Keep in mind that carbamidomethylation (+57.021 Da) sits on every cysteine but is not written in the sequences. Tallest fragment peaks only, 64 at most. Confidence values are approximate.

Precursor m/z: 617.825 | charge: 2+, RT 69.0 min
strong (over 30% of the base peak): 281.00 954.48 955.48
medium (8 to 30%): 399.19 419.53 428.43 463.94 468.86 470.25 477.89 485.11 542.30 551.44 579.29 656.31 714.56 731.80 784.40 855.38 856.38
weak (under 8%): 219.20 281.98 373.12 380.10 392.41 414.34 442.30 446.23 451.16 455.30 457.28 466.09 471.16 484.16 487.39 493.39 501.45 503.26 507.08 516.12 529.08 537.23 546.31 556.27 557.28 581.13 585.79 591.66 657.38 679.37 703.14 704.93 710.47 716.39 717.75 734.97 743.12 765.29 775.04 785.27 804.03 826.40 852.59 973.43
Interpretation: KAAGAASVQAVFD (0.99)
Mods: none
Calculated mass: 1233.6354 Da
Explained intensity: 62%
Organism: Schizosaccharomyces pombe
Specificity: one end was not made by the enzyme
Identified fragments:
* 954.48 = b11
* 281.00 = y2
* 955.48 = b11 isotope
* 855.38 = b10
* 477.89 = b11 2+
* 551.44 = b12 2+
* 428.43 = b10 2+
* 656.31 = b8
* 399.19 = b5
* 784.40 = b9
* 579.29 = y5
* 470.25 = b6
* 856.38 = b10 isotope
* 557.28 = b7
* 657.38 = b8 isotope
* 785.27 = b9 isotope
* 451.16 = y4
* 380.10 = y3
* 471.16 = b6 isotope
* 765.29 = y7

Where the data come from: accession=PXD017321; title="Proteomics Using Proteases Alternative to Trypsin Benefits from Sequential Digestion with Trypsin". Organism of origin: Schizosaccharomyces pombe OY26. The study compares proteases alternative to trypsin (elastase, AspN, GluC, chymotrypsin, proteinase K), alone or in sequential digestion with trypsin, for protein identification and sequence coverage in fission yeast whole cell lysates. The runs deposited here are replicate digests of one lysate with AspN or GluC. Recorded for this sample: strain: oy26; material: whole cell lysate; extract: in-gel digest with GluC. Proteins were subjected to digestion with Glu-C. The fragmentation method was CID, and the measurements were made on LTQ Orbitrap Elite. Low-resolution MS/MS; allow 0.5 m/z on fragment masses.